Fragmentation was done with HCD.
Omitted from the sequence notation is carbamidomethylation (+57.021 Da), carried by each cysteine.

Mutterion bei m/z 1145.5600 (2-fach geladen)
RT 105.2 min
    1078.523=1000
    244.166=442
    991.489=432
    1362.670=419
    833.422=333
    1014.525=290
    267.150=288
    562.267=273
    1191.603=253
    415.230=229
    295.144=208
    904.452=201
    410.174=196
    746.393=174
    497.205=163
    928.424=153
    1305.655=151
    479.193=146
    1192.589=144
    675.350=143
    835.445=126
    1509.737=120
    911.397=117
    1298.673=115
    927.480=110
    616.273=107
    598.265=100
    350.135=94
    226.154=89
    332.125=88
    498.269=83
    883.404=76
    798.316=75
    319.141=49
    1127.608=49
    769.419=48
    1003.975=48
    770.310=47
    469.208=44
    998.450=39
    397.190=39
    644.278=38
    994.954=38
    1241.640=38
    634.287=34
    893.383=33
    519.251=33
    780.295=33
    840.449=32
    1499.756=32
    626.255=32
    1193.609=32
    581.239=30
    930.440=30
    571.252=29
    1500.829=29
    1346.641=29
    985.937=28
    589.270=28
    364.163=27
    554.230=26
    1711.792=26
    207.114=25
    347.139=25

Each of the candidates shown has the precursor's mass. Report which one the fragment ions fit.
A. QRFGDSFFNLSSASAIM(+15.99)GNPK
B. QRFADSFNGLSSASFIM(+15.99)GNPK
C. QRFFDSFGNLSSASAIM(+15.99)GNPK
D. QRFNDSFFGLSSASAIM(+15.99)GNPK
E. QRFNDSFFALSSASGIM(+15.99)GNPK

C fits best. The number of matched b and y ions is 11 for A, 4 for B, 15 for C, 10 for D and 4 for E.

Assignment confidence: 0.90
Assignments:
- y11, 1078.523
- y2, 244.166
- y10, 991.489
- y14, 1362.670
- y8, 833.422
- y11-CH4SO, 1014.525
- int FF-CO, 267.150
- y5, 562.267
- y12, 1191.603
- y4, 415.230
- int FF, 295.144
- y9, 904.452
- int FFD, 410.174
- y7, 746.393
- int FFDS, 497.205
- b7, 928.424
- y13, 1305.655
- y6, 675.350
- y15, 1509.737
- b7-NH3, 911.397
- y14-CH4SO, 1298.673
- int FDS, 350.135
- y2-H2O, 226.154
- int FDS-H2O, 332.125
- y5-CH4SO, 498.269
- int FGN, 319.141
- y12-CH4SO, 1127.608
- y8-CH4SO, 769.419
- y19-NH3²⁺, 994.954
- y17, 1711.792